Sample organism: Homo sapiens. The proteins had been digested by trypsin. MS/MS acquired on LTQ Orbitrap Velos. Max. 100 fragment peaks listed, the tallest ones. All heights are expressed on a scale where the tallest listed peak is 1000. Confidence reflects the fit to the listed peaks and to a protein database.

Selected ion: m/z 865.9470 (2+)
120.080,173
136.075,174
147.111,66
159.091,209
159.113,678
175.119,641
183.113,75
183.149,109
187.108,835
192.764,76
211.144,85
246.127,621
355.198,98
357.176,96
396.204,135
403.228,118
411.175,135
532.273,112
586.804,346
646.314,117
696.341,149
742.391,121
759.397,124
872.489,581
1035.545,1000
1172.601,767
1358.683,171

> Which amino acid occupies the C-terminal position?
R = arginine.

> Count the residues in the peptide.
14 amino acid residues.

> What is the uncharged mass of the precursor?
It is 1729.879 Da, since (m/z − 1.00728) × 2 gives that value.

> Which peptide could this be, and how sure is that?
SVVSWHYLINEIDR [high]

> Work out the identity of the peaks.
1035.55: y8
187.11: b2
1172.60: y9
159.11: a2
175.12: y1
872.49: y7
586.80: y9^2
159.09: immonium W
136.08: immonium Y
1358.68: y10
696.34: b6
411.18: int. SWH
759.40: y6
403.23: y3
646.31: y5
532.27: y4
355.20: b4-18
357.18: int. INE

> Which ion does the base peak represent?
m/z 1035.545: y8, the last 8 residues (YLINEIDR), charge 1+.

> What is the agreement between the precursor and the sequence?
That is an error of +0.4 ppm, since the calculated m/z is 865.9467.

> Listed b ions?
b2 and b6.